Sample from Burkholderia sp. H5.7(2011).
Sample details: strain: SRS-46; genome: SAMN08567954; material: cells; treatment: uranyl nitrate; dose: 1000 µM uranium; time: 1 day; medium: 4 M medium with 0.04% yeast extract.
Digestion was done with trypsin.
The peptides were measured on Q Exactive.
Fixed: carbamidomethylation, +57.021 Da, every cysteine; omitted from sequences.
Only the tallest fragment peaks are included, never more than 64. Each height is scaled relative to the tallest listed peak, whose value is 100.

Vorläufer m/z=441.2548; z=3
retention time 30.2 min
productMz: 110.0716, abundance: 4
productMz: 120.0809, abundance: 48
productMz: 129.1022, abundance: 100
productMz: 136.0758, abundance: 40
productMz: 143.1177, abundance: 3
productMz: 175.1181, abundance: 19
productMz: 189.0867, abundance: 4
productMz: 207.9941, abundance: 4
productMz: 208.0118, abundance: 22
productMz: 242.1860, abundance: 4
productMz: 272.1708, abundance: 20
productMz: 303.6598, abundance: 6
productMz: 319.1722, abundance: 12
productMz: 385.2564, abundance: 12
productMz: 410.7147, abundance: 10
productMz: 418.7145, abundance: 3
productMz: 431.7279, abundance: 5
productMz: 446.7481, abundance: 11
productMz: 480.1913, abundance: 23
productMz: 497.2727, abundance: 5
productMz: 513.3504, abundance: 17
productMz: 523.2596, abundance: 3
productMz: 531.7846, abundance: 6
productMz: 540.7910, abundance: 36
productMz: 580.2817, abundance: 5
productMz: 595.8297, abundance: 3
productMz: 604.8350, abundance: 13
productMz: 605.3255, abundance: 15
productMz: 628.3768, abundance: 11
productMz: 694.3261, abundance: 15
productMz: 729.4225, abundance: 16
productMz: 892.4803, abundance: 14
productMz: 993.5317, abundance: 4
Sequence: LKSTYTDKLPR
P(correct): 99%
Alternative assignments: none in contention
Matched intensity: 46%
Cleavages seen: 10 of 10
Stretches of unproven order: none
Fragment annotation:
  136.0758 imm(Y)
  175.1181 y1
  189.0867 internal ST
  242.1860 b2
  272.1708 y2
  385.2564 y3
  446.7481 y7++
  497.2727 y8++
  513.3504 y4
  531.7846 y9-H2O++
  540.7910 y9++
  595.8297 y10-H2O++
  604.8350 y10++
  628.3768 y5
  729.4225 y6
  892.4803 y7
  993.5317 y8